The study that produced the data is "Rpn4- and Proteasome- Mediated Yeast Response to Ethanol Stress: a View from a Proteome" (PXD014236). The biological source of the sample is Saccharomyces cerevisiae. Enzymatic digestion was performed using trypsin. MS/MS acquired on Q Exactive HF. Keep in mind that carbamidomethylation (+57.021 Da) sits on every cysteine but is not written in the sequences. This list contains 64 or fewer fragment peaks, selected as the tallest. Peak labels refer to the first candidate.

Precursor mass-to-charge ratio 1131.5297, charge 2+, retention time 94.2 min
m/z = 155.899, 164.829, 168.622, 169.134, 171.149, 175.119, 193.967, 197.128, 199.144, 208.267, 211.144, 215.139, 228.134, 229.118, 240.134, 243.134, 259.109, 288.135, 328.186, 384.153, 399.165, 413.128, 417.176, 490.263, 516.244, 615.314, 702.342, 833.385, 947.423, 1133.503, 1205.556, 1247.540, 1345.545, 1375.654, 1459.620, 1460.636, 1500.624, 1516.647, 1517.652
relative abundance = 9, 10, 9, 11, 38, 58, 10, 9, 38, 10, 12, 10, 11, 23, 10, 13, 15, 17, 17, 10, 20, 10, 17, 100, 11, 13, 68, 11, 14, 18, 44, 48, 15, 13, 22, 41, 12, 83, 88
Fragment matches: 171.149 is a2, 175.119 is y1, 197.128 is int TI-18, 199.144 is b2, 215.139 is int TI, 229.118 is int VE, 328.186 is b3, 384.153 is int GPDN, 490.263 is y4, 615.314 is b6-18, 702.342 is y6, 833.385 is y7, 947.423 is y8, 1133.503 is y9, 1247.540 is y10, 1345.545 is y11-17, 1459.620 is y12, 1516.647 is y13, 1517.652 is y13 isotope
Peptide candidates:
  VVEFGTIGPDNWNMPDSIDR | 0.99
PTMs: none
Precursor mass error: +1.1 ppm
Intensity explained: 69%
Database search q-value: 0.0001
From protein: Probable mannosyltransferase KTR4 (KTR4, P38131)
Position in protein: 193-212
Species: Saccharomyces cerevisiae